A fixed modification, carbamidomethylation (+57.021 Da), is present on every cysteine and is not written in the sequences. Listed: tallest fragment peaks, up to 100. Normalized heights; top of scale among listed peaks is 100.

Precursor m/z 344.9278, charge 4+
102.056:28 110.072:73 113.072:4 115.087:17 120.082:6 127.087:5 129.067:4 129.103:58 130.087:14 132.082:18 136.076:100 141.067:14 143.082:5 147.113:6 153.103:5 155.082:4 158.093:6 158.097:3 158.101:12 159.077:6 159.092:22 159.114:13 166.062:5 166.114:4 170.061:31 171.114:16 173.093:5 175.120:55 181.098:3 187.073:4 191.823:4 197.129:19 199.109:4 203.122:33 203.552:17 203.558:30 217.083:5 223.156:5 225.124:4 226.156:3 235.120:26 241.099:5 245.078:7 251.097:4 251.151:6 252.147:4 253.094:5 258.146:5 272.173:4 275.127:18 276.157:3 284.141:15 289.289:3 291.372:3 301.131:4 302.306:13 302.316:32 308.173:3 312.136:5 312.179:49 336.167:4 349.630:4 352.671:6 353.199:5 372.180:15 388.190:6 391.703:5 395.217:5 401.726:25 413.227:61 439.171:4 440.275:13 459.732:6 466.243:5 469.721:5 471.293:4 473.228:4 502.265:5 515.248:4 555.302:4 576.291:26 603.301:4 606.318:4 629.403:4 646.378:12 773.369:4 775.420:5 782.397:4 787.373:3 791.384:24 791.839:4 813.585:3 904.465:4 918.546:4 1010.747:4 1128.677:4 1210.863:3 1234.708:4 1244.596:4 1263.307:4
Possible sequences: {"TPHHLGGTYTHR": 0.99}
Modified residues: none | Calculated mass: 1375.6745 Da | Mass error: +5.5 ppm | Explained intensity: 38%
Peak labels:
| m/z | ion |
|---|---|
| 175.12 | y(1) |
| 312.18 | y(2) |
| 413.23 | y(3) |
| 576.29 | y(4) |
| 791.38 | y(7) |
| 904.47 | y(8) |
| 199.11 | b(2) |
| 336.17 | b(3) |
| 473.23 | b(4) |
| 158.09 | y(1)-NH3 |
| 395.22 | y(3)-H2O |
| 773.37 | y(7)-H2O |
| 181.10 | b(2)-H2O |
| 171.11 | a(2) |
| 308.17 | a(3) |
| 372.18 | int(PHH) |
| 110.07 | H immonium |
| 136.08 | Y immonium |

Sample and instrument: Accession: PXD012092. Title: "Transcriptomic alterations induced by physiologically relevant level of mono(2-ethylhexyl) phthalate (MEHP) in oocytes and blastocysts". The sample material stems from Bos taurus. Sample details: material: in vitro matured oocytes (pool of 200). Protein cleavage by trypsin. MS/MS acquired on Q Exactive.